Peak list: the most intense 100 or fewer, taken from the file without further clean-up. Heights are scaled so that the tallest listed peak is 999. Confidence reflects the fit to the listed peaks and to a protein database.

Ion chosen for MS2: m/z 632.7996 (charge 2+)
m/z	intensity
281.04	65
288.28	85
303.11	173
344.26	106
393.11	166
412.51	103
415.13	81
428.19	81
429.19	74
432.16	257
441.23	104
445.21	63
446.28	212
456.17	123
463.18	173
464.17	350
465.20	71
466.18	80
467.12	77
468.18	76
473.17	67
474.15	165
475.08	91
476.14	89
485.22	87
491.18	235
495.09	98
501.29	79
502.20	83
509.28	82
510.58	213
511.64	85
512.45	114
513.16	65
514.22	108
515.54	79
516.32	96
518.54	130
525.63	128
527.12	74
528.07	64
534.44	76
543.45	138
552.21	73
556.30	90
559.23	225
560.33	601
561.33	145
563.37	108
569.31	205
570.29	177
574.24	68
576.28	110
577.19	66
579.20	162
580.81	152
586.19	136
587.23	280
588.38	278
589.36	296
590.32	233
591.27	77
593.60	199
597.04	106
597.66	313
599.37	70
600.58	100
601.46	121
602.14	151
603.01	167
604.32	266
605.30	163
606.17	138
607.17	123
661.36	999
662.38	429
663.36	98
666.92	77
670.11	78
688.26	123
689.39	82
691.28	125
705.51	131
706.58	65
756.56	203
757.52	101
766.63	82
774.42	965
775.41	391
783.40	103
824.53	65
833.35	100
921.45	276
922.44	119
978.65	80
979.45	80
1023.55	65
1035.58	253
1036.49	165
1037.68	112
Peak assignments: y2 at 303.11, y3 at 432.16, y4 at 560.33, y5 at 661.36, y6 at 774.42, y7 at 921.45, y8 at 978.65, y9 at 1035.58, b4 at 344.26, b5 at 491.18, b6 at 604.32, b8 at 833.35, b5-H2O at 473.17, b5-NH3 at 474.15, b6-NH3 at 587.23, b7-NH3 at 688.26, y4 iso1 at 561.33, y5 iso1 at 662.38, y6 iso1 at 775.41, y7 iso1 at 922.44, y9 iso1 at 1036.49
Rank 1: NDGGFLTQEQR (very strong)
Elemental formula: C52H81N17O20
Precursor mass error: +0.2 ppm
Bond coverage: 8 of 10
Residues whose order the peaks leave open: N1-D2, Q10-R11

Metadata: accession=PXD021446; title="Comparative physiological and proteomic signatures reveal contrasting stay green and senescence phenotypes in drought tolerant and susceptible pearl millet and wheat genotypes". Species in the dataset: Triticum aestivum and [Pennisetum] glaucum subsp. monodii. Experimental condition: extract: total protein, SDS-PAGE pre-fractionated, in-gel tryptic digest. The proteins had been digested by trypsin. Spectra from LTQ Orbitrap Elite, fragmentation method CID. MS2 resolution: low (0.5 m/z tolerance).